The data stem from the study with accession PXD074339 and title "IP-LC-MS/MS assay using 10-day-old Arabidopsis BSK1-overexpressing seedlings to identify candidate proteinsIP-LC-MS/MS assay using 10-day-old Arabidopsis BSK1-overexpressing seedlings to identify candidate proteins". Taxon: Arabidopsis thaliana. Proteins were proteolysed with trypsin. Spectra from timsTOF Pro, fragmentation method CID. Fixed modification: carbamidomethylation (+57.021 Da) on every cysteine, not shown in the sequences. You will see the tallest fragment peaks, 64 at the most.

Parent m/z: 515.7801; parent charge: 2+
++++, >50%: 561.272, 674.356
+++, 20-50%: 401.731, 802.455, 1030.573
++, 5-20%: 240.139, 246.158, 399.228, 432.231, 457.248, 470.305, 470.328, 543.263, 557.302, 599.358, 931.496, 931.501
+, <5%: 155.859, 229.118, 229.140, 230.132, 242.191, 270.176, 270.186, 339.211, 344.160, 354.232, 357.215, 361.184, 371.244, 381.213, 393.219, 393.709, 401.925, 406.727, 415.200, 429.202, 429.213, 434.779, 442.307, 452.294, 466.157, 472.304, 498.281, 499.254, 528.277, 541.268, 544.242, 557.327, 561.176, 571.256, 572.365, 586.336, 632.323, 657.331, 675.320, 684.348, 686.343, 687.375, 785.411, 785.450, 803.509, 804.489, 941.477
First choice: VEKIEADAR [0.99]
PTMs: none
Calculated mass: 1029.5455 Da
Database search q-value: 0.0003
Observed mass: 1029.546 Da
Fragment matches: b2 229.118 | int(KI) 242.191 | y2 246.158 | b3-H2O 339.211 | y3-NH3 344.160 | b3 357.215 | y3 361.184 | y7-NH3 2+ 393.219 | y7 2+ 401.731 | y4-NH3 415.200 | int(IEAD) 429.202 | y4 432.231 | a4 442.307 | b4-H2O 452.294 | y8-H2O 2+ 457.248 | b4 470.305 | y5-H2O 543.263 | y5-NH3 544.242 | y5 561.272 | b5 599.358 | y6-NH3 657.331 | y6 674.356 | b7 785.411 | y7 802.455 | y8 931.496